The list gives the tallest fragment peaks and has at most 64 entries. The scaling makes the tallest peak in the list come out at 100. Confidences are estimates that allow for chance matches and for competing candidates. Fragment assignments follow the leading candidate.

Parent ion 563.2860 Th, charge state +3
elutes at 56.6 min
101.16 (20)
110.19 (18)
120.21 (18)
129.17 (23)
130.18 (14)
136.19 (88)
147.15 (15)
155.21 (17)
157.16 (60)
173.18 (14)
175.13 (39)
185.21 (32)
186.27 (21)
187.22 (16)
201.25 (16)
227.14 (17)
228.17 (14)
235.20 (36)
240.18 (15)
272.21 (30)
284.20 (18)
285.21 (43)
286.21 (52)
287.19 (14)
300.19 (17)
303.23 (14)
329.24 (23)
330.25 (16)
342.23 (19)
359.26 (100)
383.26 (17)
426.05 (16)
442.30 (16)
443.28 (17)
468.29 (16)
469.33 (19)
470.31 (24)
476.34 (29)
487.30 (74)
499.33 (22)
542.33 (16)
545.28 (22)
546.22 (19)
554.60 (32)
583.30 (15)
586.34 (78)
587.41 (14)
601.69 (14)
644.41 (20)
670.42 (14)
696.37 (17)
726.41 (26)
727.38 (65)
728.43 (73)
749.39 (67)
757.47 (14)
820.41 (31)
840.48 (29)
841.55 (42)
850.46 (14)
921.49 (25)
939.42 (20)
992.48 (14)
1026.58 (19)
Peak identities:
- y1, 175.13
- y3, 359.26
- y4, 487.30
- y5, 586.34
- y6, 749.39
- y7, 820.41
- y8, 921.49
- y9, 992.48
- b2, 185.21
- b5, 468.29
- b7, 696.37
- b10, 939.42
- b15²⁺, 757.47
- y3-NH3, 342.23
- b9-H2O, 850.46
- a2 or y1-H2O, 157.16
- b10²⁺ or y4-NH3, 470.31
- Y immonium, 136.19
- y5 isotope, 587.41
Top hit: ALGPEPMATAYVQPSR [99%]
Modifications: none; Theoretical neutral mass: 1686.8399 Da; Precursor error: -2.2 ppm; Intensity explained: 42%; Backbone bonds with an ion: 10 of 15; Precursor neutral mass: 1686.836 Da; Residues the ladder does not order: A1-L2, G3-E5, P6-M7, P14-S15

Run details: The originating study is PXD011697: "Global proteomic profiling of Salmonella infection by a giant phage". Conditions of this sample: organism: Salmonella enterica serovar Typhimurium; material: cells; medium: M9CA medium with glucose. The sample was digested using trypsin. MS instrument: Orbitrap Fusion Lumos. Fragment masses are of low resolution, good to about 0.5 m/z.